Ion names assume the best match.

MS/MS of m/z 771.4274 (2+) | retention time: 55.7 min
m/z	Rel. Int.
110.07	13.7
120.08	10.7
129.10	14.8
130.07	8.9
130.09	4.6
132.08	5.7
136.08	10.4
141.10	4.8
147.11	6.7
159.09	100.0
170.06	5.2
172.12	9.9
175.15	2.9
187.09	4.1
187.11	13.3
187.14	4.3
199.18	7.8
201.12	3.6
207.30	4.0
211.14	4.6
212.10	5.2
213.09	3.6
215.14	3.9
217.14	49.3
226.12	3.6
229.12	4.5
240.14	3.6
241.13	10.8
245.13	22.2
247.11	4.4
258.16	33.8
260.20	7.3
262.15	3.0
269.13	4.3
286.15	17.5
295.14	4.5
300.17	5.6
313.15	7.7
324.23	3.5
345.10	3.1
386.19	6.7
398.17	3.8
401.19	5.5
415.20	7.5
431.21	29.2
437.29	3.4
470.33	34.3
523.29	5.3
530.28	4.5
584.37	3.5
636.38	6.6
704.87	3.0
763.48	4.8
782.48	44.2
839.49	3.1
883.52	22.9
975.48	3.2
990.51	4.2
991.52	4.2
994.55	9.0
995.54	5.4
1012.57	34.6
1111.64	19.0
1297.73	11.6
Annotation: y1-H2O = 129.10; y1-NH3 = 130.09; y1 = 147.11; imm(W) = 159.09; VE-CO internal = 201.12; PL internal = 211.14; NP internal = 212.10; a2 = 217.14; VE internal = 229.12; b2 = 245.13; WV-CO internal = 258.16; y2 = 260.20; WV internal = 286.15; PTN-H2O internal = 295.14; IW internal = 300.17; PTN internal = 313.15; PLL internal = 324.23; WVE internal = 415.20; b3 = 431.21; y4 = 470.33; PTNPL internal = 523.29; b4 = 530.28; PTNPLL internal = 636.38; y7 = 782.48; y8 = 883.52; y9-H2O = 994.55; y9-NH3 = 995.54; y9 = 1012.57; y10 = 1111.64; y11 = 1297.73
Best match: MIWVETPTNPLLK (near certain, 99%)
Mods: none | Molecular formula: C72H116N16O19S | Error: +5.1 ppm | Matched intensity: 73% | Cleavages seen: 8 of 12 | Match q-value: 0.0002 | Precursor neutral mass: 1540.840 Da | Order taken from the database: M1-I2, P7-N9, P10-L11

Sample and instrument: Digestion: trypsin. The fragmentation method was HCD, and the measurements were made on Q Exactive.